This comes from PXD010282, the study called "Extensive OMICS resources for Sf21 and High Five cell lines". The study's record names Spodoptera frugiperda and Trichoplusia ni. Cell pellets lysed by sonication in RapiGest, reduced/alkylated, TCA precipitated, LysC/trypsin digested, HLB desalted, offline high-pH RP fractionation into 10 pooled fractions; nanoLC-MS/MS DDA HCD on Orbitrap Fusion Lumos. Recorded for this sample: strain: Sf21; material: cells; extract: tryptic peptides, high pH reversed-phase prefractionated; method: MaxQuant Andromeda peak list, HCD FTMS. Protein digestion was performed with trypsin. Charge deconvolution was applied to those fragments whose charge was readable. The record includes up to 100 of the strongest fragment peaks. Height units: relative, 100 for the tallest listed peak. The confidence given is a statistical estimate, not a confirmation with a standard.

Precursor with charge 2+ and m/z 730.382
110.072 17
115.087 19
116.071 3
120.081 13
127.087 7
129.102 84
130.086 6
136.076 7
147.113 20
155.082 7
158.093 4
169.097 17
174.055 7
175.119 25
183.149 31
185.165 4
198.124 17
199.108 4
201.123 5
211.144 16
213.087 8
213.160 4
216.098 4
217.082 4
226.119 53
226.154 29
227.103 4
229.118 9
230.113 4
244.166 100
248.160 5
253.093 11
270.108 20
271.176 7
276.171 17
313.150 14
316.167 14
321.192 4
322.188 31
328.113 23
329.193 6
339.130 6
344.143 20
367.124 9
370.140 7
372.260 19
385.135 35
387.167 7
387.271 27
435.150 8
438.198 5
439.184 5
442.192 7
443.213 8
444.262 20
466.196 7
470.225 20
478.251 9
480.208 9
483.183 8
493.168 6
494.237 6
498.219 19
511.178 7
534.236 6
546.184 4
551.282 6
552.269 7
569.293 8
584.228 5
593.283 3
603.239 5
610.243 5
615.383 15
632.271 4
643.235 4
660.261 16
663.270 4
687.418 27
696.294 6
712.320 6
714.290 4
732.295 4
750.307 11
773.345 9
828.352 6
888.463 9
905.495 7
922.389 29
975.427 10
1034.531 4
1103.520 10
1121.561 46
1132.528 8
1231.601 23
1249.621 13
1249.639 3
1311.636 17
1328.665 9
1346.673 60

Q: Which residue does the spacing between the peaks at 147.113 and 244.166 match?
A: With a residue mass of 97.053, proline (P) matches the gap of 97.053.

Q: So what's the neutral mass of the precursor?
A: Taking the proton mass 1.00728 off the m/z and then multiplying by 2 gives 1458.749 Da.

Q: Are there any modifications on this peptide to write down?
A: Reportable modification: yes; dioxidation on W6.

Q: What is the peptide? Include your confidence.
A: IPQSEW(diox)PAFKPK - highly likely

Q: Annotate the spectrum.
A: 120.08 is F immonium, 129.10 is y1-H2O, 130.09 is y1-NH3, 147.11 is y1, 183.15 is a2, 211.14 is b2, 226.15 is y2-H2O, 244.17 is y2, 313.15 is int PQS, 316.17 is int PAF, 321.19 is b3-H2O, 372.26 is y3, 387.17 is int W(diox)PA, 435.15 is int SEW(diox), 442.19 is int PQSE, 444.26 is int PAFK, 534.24 is int W(diox)PAF, 660.26 is int PQSEW(diox), 687.42 is y6, 773.35 is b6, 888.46 is y7-NH3, 905.50 is y7, 1034.53 is y8, 1121.56 is y9, 1231.60 is y10-H2O, 1249.62 is y10, 1328.67 is y11-H2O, 1346.67 is y11

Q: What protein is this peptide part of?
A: glutathione transferase (LOC118272015, A0A9R0EM50, Spodoptera frugiperda), residues 34 to 45 (other genes whose proteins hold it: 1).

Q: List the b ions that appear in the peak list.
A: b2 and b6.